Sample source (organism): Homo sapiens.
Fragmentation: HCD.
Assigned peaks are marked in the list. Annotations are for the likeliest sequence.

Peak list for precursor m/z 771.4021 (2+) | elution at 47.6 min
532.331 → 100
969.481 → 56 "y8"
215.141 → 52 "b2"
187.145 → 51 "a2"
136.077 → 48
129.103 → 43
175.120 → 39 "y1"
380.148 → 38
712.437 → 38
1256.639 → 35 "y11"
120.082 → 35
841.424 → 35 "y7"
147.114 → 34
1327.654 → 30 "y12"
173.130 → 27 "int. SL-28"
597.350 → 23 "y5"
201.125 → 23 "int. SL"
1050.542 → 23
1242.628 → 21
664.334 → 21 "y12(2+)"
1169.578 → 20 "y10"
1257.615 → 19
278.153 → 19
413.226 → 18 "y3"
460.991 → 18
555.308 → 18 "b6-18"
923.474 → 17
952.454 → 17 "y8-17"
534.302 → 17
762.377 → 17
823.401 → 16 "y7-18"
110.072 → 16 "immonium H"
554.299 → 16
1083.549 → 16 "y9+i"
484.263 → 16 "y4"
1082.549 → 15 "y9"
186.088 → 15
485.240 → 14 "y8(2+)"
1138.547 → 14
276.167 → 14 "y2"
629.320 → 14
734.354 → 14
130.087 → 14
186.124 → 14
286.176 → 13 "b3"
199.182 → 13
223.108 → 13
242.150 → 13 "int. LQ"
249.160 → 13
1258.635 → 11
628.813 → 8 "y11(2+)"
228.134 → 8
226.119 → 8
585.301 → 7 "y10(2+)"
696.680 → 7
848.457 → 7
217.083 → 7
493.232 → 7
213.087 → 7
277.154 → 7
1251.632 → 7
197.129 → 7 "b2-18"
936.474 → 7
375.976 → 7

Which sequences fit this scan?
TLASSLQEDLAHTR 99%

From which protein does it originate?
Cytospin-A (SPECC1L, Q69YQ0), residues 621 to 634.

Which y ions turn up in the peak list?
y1, y2, y3, y4, y5, y7, y8, y9, y10, y11 and y12.